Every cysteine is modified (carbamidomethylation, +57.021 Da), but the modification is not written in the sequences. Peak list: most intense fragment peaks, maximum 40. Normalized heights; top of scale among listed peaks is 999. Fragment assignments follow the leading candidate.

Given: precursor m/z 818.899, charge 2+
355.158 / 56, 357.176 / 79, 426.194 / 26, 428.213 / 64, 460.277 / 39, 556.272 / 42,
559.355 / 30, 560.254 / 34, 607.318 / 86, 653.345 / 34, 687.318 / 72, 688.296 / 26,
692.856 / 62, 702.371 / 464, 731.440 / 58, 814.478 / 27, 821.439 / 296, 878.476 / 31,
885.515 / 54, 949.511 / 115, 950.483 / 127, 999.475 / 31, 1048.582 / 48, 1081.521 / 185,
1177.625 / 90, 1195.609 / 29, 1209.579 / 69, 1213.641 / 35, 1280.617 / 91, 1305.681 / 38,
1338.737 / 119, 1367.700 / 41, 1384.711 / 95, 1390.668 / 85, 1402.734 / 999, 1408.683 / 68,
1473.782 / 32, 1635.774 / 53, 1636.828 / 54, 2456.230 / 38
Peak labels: y4 (460.277) | y7 +PYT (821.439) | y8 +E (950.483) | y9 +M (1081.521) | y10 +Q (1209.579) | y11 +A (1280.617) | y12 +Q (1408.683) | b3 +DLQ (357.176) | b4 +A (428.213) | b5 +Q (556.272) | b6 +M (687.318) | y12-18 (1390.668)
What it could be:
* DLQAQMEPYTAEIK (prob. 0.99)
Mods: none | Matched intensity: 30% | Bond coverage: 7 of 13 | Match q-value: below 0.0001 | Measured neutral mass: 1635.783 Da | Order taken from the database: D1-L2, P8-T10, A11-K14
Further peaks fit a co-eluting peptide: YAPQEVAM[+15.9949]ATVTALR, charge 2, m/z 818.92; its peaks: y5 (559.355) | y7 (731.440) | y8 (878.476) | y9 (949.511) | y10 (1048.582) | y11 (1177.625) | y12 (1305.681) | y13 (1402.734)

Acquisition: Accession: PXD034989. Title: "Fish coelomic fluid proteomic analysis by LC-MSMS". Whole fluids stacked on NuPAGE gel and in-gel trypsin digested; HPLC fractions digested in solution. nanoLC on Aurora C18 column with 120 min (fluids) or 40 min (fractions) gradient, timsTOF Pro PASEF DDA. Proteins were subjected to digestion with trypsin. Mass spectrometer: timsTOF Pro.